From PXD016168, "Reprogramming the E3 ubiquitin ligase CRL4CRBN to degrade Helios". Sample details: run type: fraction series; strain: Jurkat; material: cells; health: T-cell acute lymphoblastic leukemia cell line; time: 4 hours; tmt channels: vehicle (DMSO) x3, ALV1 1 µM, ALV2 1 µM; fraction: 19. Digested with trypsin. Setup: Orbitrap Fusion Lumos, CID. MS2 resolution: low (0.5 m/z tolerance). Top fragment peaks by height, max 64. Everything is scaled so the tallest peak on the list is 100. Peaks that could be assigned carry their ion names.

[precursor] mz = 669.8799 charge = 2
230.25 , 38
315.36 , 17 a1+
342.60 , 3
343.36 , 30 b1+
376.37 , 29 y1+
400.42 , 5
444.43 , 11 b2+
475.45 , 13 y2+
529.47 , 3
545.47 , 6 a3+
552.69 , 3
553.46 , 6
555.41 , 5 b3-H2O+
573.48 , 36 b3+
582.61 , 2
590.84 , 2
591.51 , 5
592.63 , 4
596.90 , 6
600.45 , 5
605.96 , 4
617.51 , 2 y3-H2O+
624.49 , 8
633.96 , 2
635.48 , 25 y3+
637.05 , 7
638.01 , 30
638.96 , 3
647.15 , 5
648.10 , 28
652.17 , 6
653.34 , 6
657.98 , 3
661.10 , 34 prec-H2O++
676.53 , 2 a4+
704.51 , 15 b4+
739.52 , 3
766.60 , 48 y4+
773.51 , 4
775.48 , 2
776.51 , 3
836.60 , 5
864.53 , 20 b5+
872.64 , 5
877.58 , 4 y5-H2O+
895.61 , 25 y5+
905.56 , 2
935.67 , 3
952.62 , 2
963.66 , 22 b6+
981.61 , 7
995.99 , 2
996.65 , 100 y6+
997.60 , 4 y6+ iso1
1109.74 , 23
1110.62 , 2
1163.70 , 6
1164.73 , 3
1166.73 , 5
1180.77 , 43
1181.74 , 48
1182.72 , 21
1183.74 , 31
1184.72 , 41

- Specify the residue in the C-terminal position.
  Lysine [K].

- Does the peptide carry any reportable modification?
  Yep: a TMT 6/10/11-plex tag on the N-terminus, carbamidomethylation on C5 and a TMT 6/10/11-plex tag on K7.

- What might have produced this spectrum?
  {"(tmt)-ITEMC(cam)VK(tmt)": 0.99}

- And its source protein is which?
  Nipped-B-like protein (NIPBL, Q6KC79), residues 1885 to 1891.